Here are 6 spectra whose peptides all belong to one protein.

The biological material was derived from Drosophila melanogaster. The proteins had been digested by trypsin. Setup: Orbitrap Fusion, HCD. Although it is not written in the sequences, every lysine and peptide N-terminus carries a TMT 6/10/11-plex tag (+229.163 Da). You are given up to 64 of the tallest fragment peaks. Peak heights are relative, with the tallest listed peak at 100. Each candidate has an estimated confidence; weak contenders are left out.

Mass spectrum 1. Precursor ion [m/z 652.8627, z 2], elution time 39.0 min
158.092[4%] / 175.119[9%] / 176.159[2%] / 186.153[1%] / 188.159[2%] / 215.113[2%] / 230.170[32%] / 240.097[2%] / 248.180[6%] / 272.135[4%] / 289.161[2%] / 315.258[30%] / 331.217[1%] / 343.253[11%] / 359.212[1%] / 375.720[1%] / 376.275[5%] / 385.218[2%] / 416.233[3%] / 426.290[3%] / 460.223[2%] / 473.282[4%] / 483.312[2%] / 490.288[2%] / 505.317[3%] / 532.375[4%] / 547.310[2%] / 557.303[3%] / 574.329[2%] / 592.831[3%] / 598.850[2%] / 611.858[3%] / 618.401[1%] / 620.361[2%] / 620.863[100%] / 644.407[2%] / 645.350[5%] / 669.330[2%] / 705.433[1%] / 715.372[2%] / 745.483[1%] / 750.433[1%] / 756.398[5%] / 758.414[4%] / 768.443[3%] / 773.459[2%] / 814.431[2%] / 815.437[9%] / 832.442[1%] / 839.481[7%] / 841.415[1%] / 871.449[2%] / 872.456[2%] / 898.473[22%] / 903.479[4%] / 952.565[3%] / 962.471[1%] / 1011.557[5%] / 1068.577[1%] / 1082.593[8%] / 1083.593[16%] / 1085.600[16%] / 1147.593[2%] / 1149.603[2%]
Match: IM[+15.9949]GPSTAIGGR
Estimated probability: 99%
Alternative assignments: none in contention
Peak annotations: [(158.092, "y1-NH3"), (175.119, "y1"), (215.113, "y2-NH3"), (230.170, "tag ion"), (272.135, "y3-NH3"), (289.161, "y3"), (315.258, "a1"), (343.253, "b1"), (385.218, "y4-NH3"), (426.290, "b2-CH4SO"), (473.282, "y5"), (483.312, "b3-CH4SO"), (490.288, "b2"), (547.310, "b3"), (557.303, "y6-NH3"), (574.329, "y6"), (620.863, "p-CH4SO²⁺"), (758.414, "y8"), (768.443, "b6-CH4SO"), (814.431, "b6-H2O"), (815.437, "y9"), (832.442, "b6"), (839.481, "b7-CH4SO"), (898.473, "y10-CH4SO"), (903.479, "b7"), (952.565, "b8-CH4SO"), (962.471, "y10")]

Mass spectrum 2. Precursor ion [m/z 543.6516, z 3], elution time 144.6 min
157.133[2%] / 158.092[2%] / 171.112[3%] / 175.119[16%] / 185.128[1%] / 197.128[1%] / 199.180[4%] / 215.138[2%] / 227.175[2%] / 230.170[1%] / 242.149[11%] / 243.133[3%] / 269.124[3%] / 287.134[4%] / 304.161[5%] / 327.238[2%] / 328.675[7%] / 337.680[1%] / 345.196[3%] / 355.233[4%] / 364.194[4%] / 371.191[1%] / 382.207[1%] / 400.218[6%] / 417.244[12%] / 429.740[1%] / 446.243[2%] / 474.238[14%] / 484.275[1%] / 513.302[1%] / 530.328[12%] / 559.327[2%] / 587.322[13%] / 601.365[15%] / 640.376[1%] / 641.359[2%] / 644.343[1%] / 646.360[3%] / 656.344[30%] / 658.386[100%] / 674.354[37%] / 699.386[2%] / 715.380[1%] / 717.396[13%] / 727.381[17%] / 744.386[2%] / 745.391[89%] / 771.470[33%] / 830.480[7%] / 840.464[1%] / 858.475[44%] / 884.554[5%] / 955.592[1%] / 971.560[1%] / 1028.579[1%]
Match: DELSALIGAILER
Estimated probability: 99%
Alternative assignments: none in contention
Peak annotations: [(157.133, "AL-CO internal"), (158.092, "y1-NH3"), (171.112, "IG internal"), (175.119, "y1"), (185.128, "AL internal"), (199.180, "LI-CO internal"), (215.138, "EL-CO internal"), (227.175, "LI internal"), (230.170, "tag ion"), (242.149, "IGA internal"), (243.133, "EL internal"), (287.134, "y2-NH3"), (304.161, "y2"), (345.196, "b1"), (355.233, "ALIG internal"), (400.218, "y3-NH3"), (417.244, "y3"), (446.243, "a2"), (474.238, "b2"), (513.302, "y4-NH3"), (530.328, "y4"), (559.327, "a3"), (587.322, "b3"), (601.365, "y5"), (640.376, "y6-H2O"), (641.359, "y6-NH3"), (646.360, "a4"), (656.344, "b4-H2O"), (658.386, "y6"), (674.354, "b4"), (717.396, "a5"), (727.381, "b5-H2O"), (745.391, "b5"), (771.470, "y7"), (830.480, "a6"), (840.464, "b6-H2O"), (858.475, "b6"), (884.554, "y8"), (955.592, "y9"), (971.560, "b7"), (1028.579, "b8")]

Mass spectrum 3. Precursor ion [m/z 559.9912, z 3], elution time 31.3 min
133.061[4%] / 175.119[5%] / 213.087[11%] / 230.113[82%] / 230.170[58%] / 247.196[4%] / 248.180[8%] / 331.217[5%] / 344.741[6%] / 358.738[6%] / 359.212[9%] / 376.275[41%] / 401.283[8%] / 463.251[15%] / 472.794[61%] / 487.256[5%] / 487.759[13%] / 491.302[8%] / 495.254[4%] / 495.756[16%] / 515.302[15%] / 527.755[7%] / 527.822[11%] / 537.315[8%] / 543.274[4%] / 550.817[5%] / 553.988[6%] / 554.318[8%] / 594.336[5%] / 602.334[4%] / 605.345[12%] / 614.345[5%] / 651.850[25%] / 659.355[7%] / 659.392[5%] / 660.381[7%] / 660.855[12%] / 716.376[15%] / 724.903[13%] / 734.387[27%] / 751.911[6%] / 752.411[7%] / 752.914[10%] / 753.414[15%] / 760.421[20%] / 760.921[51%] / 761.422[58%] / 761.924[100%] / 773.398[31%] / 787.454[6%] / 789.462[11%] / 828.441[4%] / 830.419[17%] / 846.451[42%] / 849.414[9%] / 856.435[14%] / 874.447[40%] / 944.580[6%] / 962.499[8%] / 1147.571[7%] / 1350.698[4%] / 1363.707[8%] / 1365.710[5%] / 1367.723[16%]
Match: EKLDENDK
Estimated probability: 99%
Alternative assignments: none in contention
Peak annotations: [(230.170, "tag ion"), (331.217, "a1"), (358.738, "b2²⁺"), (359.212, "b1"), (376.275, "y1"), (472.794, "b4²⁺"), (491.302, "y2"), (537.315, "b5²⁺"), (553.988, "p-H2O³⁺"), (554.318, "p-NH3³⁺"), (594.336, "b6²⁺"), (605.345, "y3"), (651.850, "b7²⁺"), (660.381, "y7²⁺"), (716.376, "y4-H2O"), (734.387, "y4"), (849.414, "y5"), (944.580, "b4"), (962.499, "y6")]

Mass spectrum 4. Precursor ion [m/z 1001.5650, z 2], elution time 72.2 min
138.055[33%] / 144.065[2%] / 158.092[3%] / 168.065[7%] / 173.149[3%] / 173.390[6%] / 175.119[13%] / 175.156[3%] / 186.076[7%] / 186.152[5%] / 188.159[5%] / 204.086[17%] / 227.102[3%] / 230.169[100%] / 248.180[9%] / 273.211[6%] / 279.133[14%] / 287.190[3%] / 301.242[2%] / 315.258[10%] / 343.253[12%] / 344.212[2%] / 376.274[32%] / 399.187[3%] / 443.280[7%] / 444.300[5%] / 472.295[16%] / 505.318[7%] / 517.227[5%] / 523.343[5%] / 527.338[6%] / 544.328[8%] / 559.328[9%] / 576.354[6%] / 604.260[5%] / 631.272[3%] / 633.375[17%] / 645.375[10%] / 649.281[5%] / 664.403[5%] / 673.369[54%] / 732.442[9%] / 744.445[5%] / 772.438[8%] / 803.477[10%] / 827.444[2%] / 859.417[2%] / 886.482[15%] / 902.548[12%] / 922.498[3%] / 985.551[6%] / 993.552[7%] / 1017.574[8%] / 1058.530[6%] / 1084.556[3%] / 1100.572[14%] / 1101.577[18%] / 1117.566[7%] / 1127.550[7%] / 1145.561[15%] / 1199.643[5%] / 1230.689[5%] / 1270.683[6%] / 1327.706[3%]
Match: IESNVNVDVAVGAEK
Estimated probability: 99%
Alternative assignments: none in contention
Peak annotations: [(230.169, "tag ion"), (315.258, "a1"), (343.253, "b1"), (376.274, "y1"), (444.300, "a2"), (472.295, "b2"), (505.318, "y2"), (559.328, "b3"), (576.354, "y3"), (633.375, "y4"), (645.375, "a4"), (673.369, "b4"), (732.442, "y5"), (744.445, "a5"), (772.438, "b5"), (803.477, "y6"), (886.482, "b6"), (902.548, "y7"), (985.551, "b7"), (1017.574, "y8"), (1100.572, "b8"), (1101.577, "b8 isotope"), (1199.643, "b9"), (1230.689, "y10"), (1270.683, "b10")]

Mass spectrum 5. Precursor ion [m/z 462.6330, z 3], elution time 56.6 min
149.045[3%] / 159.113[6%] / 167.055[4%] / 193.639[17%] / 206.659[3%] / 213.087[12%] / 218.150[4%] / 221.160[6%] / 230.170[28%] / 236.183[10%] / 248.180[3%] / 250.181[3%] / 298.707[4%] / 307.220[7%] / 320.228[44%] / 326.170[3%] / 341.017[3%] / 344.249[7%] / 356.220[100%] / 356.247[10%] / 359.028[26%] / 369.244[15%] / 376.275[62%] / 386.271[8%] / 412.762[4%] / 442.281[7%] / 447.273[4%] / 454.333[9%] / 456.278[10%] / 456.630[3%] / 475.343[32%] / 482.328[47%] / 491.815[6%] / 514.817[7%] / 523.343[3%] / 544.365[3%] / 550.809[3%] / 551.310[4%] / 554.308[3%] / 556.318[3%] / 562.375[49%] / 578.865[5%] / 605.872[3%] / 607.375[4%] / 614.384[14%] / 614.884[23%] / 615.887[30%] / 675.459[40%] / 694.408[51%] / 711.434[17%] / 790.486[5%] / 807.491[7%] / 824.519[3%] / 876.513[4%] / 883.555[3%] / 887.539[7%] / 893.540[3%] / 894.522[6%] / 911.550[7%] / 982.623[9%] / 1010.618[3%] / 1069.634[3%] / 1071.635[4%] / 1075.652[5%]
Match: RLPDLSVK
Estimated probability: 99%
Alternative assignments: none in contention
Peak annotations: [(193.639, "b1²⁺"), (213.087, "PD internal"), (230.170, "tag ion"), (250.181, "b2²⁺"), (298.707, "b3²⁺"), (326.170, "LPD internal"), (356.220, "b4²⁺"), (376.275, "y1"), (386.271, "b1"), (412.762, "b5²⁺"), (447.273, "b6-H2O²⁺"), (456.278, "b6²⁺"), (456.630, "p-H2O³⁺"), (475.343, "y2"), (482.328, "b2-NH3"), (544.365, "y3-H2O"), (562.375, "y3"), (675.459, "y4"), (694.408, "b4-NH3"), (711.434, "b4"), (790.486, "y5"), (807.491, "b5-NH3"), (824.519, "b5"), (883.555, "a6"), (887.539, "y6"), (893.540, "b6-H2O"), (894.522, "b6-NH3"), (911.550, "b6"), (982.623, "a7"), (1010.618, "b7")]

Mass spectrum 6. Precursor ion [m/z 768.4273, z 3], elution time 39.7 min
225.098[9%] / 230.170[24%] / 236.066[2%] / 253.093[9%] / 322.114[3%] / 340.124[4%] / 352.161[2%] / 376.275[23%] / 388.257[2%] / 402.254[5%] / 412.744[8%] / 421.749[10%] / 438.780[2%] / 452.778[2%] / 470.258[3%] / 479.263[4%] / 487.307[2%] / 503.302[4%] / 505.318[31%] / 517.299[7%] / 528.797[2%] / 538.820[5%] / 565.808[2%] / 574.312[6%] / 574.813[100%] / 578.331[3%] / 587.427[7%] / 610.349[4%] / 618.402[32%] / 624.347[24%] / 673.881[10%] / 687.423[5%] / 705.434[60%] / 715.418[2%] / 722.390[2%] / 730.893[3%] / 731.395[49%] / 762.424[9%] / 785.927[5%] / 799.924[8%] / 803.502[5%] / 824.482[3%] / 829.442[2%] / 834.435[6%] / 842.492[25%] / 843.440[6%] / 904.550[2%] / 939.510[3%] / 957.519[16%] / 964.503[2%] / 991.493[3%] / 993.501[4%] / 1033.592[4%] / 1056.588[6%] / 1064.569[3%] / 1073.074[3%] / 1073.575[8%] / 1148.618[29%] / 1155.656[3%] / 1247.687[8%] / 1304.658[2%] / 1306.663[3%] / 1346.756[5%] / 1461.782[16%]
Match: KSETEDVVDHSIEK
Estimated probability: 99%
Alternative assignments: none in contention
Peak annotations: [(225.098, "HS internal"), (230.170, "tag ion"), (253.093, "DH internal"), (322.114, "DHS-H2O internal"), (340.124, "DHS internal"), (352.161, "VDH internal"), (376.275, "y1"), (402.254, "b3²⁺"), (412.744, "y5-H2O²⁺"), (421.749, "y5²⁺"), (452.778, "b4²⁺"), (470.258, "y6-H2O²⁺"), (479.263, "y6²⁺"), (487.307, "y2-H2O"), (505.318, "y2"), (517.299, "b5²⁺"), (528.797, "y7²⁺"), (565.808, "b6-H2O²⁺"), (574.813, "b6²⁺"), (578.331, "y8²⁺"), (587.427, "b1"), (618.402, "y3"), (624.347, "b7²⁺"), (673.881, "b8²⁺"), (687.423, "y4-H2O"), (705.434, "y4"), (722.390, "b9-H2O²⁺"), (731.395, "b9²⁺"), (762.424, "p-H2O³⁺"), (799.924, "b10²⁺"), (803.502, "b3"), (824.482, "y5-H2O"), (834.435, "b11-H2O²⁺"), (842.492, "y5"), (843.440, "b11²⁺"), (904.550, "b4"), (939.510, "y6-H2O"), (957.519, "y6"), (964.503, "b13²⁺"), (1033.592, "b5"), (1056.588, "y7"), (1148.618, "b6"), (1155.656, "y8"), (1247.687, "b7"), (1346.756, "b8"), (1461.782, "b9")]

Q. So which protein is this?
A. Stretchin-Mlck, isoform U (Strn-Mlck, A0A0B4KG35).